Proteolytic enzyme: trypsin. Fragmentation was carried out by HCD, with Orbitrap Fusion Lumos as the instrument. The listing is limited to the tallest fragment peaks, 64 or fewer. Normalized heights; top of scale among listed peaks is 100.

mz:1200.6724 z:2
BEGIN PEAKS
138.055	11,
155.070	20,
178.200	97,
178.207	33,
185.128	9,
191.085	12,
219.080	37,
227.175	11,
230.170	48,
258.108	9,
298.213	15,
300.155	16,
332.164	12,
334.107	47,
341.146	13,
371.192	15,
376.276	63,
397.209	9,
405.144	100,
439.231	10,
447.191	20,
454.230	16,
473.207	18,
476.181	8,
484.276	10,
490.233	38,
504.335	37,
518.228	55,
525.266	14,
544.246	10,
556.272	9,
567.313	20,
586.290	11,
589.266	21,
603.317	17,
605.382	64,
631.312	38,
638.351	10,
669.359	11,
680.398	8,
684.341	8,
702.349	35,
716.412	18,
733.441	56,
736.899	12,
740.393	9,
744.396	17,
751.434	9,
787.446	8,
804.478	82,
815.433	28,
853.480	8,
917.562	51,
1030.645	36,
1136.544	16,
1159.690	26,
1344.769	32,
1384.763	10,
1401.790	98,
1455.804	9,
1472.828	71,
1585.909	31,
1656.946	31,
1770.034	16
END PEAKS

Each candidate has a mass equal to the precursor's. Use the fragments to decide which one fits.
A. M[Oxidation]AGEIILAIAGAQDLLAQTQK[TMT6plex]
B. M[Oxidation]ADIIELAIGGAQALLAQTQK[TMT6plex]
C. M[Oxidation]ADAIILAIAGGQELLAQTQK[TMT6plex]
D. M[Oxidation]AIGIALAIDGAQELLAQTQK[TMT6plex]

Option C.

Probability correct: 99%
Peak identities: 376.276 = y1+ +K[TMT6plex] | 504.335 = y2+ +Q | 605.382 = y3+ +T | 733.441 = y4+ +Q | 804.478 = y5+ +A | 917.562 = y6+ +L | 1030.645 = y7+ +L | 1159.690 = y8+ +E | 1344.769 = y10+ +GQ | 1401.790 = y11+ +G | 1472.828 = y12+ +A | 1585.909 = y13+ +I | 1656.946 = y14+ +A | 1770.034 = y15+ +L | 219.080 = b2+ +M[Oxidation]A | 334.107 = b3+ +D | 405.144 = b4+ +A | 518.228 = b5+ +I | 631.312 = b6+ +I | 744.396 = b7+ +L | 815.433 = b8+ +A | 716.412 = y4-NH3+ | 787.446 = y5-NH3+ | 1384.763 = y11-NH3+ | 1455.804 = y12-NH3+ | 341.146 = b4-CH4SO+ | 454.230 = b5-CH4SO+ | 567.313 = b6-CH4SO+ | 680.398 = b7-CH4SO+ | 751.434 = b8-CH4SO+ | 191.085 = a2+ | 490.233 = a5+ | 603.317 = a6+ | 185.128 = int(AI) | 227.175 = int(II) | 258.108 = int(QE) | 298.213 = int(AII) | 300.155 = int(DAI) | 371.192 = int(QEL) | 484.276 = int(QELL) | 230.170 = cleaved tag